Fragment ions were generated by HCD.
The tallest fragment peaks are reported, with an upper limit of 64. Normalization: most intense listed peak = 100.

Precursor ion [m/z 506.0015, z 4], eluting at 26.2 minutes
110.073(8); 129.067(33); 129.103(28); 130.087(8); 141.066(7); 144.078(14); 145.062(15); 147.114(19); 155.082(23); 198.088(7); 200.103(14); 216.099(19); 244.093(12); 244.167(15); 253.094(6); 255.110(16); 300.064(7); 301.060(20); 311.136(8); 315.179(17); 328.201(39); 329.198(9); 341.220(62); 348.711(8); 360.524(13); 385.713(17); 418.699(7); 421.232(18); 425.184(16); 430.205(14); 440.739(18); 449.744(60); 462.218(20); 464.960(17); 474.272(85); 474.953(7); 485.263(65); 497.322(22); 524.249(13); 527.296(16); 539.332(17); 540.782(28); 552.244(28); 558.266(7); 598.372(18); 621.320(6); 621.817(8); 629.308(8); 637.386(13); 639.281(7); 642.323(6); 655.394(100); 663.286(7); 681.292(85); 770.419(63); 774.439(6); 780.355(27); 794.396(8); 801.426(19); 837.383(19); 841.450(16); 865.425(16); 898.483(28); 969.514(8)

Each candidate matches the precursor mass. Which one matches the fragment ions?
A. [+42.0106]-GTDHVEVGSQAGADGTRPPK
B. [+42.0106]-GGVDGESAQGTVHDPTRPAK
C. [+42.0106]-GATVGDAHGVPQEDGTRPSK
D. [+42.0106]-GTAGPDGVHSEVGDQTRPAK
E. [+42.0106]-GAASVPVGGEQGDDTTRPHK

A, peptide [+42.0106]-GTDHVEVGSQAGADGTRPPK. Matched b and y ions stand at 20 for A, 1 for B, 1 for C, 1 for D and 1 for E.

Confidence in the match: near certain
Assignments:
* 147.114 = y1
* 244.167 = y2
* 341.220 = y3
* 497.322 = y4
* 598.372 = y5
* 655.394 = y6
* 328.201 = y6++
* 770.419 = y7
* 385.713 = y7++
* 841.450 = y8
* 421.232 = y8++
* 898.483 = y9
* 449.744 = y9++
* 969.514 = y10
* 485.263 = y10++
* 621.320 = y13++
* 552.244 = b5
* 681.292 = b6
* 780.355 = b7
* 837.383 = b8
* 129.103 = y1-H2O
* 130.087 = y1-NH3
* 637.386 = y6-H2O
* 440.739 = y9-H2O++
* 540.782 = y11-NH3++
* 663.286 = b6-H2O
* 524.249 = a5
* 129.067 = AG internal
* 145.062 = GS internal
* 198.088 = SQ-H2O internal
* 200.103 = QA internal
* 216.099 = SQ internal
* 244.093 = GAD internal
* 253.094 = DH internal
* 315.179 = GTR internal
* 430.205 = DGTR internal
* 110.073 = imm(H)
* 621.817 = y13++ isotope